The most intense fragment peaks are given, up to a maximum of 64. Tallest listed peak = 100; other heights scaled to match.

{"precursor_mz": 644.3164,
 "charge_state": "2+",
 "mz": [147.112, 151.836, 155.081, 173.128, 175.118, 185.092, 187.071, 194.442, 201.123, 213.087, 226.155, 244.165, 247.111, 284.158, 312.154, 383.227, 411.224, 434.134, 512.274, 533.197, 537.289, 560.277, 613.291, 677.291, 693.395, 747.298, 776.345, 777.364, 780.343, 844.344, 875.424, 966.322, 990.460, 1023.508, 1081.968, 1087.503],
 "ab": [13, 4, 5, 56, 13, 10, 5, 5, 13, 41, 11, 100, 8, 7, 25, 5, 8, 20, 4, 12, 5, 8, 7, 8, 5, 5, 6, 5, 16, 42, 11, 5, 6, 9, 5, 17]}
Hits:
  SLPDVVM(ox)NGDPK 0.99
Precursor error: +0.5 ppm; Bond coverage: 7 of 11; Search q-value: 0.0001; Species: Homo sapiens; Stretches of unproven order: S1-L2, M7-D10
Fragment assignments: 147.112 (y1), 244.165 (y2), 677.291 (y6), 875.424 (y8), 990.460 (y9), 1087.503 (y10), 201.123 (b2), 512.274 (b5), 226.155 (y2-H2O), 613.291 (y6-CH4SO), 1023.508 (y10-CH4SO), 173.128 (a2), 185.092 (int. PD-CO), 213.087 (int. PD), 247.111 (int. VM(ox)), 312.154 (int. PDV), 411.224 (int. PDVV), 434.134 (int. M(ox)NGD)

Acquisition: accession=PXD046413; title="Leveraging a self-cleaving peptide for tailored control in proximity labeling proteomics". This sample is of Homo sapiens origin. Experimental condition: material: cells; extract: streptavidin pull-down of biotinylated proteins. Proteolytic enzyme: trypsin. Which instrument? Q Exactive HF. Multiply charged fragments may be listed at their singly charged m/z, since the data were charge-deconvoluted.